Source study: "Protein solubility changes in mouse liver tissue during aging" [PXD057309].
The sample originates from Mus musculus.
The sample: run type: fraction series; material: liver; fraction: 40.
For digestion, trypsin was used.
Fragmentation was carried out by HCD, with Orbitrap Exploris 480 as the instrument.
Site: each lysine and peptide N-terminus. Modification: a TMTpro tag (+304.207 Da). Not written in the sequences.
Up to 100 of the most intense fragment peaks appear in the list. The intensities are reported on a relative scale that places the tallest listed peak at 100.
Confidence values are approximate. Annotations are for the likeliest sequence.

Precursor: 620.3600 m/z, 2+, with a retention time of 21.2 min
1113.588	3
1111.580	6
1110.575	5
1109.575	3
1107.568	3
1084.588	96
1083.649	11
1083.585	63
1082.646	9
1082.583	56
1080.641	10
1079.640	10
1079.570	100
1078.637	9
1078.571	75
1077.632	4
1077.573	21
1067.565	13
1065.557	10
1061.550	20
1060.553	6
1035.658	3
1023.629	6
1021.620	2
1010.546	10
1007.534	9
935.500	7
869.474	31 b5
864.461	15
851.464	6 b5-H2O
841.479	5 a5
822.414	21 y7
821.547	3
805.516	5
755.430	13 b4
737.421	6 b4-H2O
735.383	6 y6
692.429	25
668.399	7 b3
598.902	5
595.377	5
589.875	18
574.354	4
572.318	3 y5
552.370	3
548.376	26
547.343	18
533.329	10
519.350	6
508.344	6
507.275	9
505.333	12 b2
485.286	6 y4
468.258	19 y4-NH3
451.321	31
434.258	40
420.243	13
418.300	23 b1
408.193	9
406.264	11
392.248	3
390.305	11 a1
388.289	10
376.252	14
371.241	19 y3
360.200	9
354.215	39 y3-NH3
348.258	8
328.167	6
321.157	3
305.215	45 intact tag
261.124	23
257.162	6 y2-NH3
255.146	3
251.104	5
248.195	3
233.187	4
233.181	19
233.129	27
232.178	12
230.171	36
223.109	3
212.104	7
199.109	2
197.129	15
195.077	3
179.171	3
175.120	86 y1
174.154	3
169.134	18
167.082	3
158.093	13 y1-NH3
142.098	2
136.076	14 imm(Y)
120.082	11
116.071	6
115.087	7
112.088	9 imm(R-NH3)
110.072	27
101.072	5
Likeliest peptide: ISYSNPVR 99%
Elemental formula: C49[13C]7H91N13[15N]2O16
Backbone bonds with an ion: 6 of 7
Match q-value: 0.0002
Residues the ladder does not order: P6-V7